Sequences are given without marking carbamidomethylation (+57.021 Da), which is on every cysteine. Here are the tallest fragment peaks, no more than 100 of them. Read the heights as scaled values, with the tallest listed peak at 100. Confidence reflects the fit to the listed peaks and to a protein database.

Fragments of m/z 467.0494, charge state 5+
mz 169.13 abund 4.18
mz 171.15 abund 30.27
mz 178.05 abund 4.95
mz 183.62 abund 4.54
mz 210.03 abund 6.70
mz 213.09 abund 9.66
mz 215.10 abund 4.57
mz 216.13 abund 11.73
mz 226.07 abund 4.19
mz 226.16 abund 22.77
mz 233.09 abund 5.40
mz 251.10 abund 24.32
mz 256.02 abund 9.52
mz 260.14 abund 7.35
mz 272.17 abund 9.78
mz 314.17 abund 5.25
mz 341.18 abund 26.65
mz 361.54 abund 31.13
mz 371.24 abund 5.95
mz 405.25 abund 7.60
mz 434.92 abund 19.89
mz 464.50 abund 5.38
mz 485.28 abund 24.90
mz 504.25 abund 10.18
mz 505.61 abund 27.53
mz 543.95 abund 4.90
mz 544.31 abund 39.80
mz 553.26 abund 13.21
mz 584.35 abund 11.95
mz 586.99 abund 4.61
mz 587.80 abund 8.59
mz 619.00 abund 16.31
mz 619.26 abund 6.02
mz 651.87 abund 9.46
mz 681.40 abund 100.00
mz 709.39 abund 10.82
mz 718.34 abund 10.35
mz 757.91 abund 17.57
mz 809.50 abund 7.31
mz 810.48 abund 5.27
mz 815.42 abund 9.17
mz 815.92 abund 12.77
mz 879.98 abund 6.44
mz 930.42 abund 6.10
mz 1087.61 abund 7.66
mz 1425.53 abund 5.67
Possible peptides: {"VVDYPKDPDSKFMKPVNVPR": 0.99}
Mods: none
Elemental formula: C106H167N27O30S
Monoisotopic mass: 2330.2093 Da
Mass error: +0.6 ppm
Matched intensity: 76%
Backbone bonds with an ion: 13 of 19
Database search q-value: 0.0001
Order not fixed by the main ion series: V1-D3, P5-K6, S10-K11, F12-M13, P19-R20
Explained peaks: a2 at 171.15 | int(DP) at 213.09 | int(VD) at 215.10 | int(SK) at 216.13 | int(PK) at 226.16 | int(MK) at 260.14 | y2 at 272.17 | b3 at 314.17 | int(PKD) at 341.18 | y3 at 371.24 | y7++ at 405.25 | y11+++ at 434.92 | y4 at 485.28 | int(DYPK) at 504.25 | y13+++ at 505.61 | y14+++ at 543.95 | y9++ at 544.31 | int(PKDPD) at 553.26 | y5 at 584.35 | y16+++ at 619.00 | y11++ at 651.87 | y6 at 681.40 | y12++ at 709.39 | y13++ at 757.91 | y7 at 809.50 | y14++ at 815.42 | y14++ isotope at 815.92 | y9 at 1087.61

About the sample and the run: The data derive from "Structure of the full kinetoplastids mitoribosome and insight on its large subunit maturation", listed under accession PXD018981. Species in the dataset: Leishmania tarentolae and Trypanosoma cruzi cruzi. enzyme=trypsin. Source instrument: Q Exactive.